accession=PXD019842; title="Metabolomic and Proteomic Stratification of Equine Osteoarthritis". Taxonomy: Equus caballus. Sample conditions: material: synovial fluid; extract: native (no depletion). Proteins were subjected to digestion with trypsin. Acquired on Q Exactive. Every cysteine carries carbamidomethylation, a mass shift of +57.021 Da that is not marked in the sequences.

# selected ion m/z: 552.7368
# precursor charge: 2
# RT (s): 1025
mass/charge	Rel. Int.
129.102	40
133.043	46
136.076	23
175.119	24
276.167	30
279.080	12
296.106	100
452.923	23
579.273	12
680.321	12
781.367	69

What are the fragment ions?
175.119 [y1] | 276.167 [y2] | 579.273 [y5] | 680.321 [y6] | 781.367 [y7] | 133.043 [a1] | 296.106 [a2] | 136.076 [Y immonium]

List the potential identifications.
CYTTSSETR (confidence 0.99)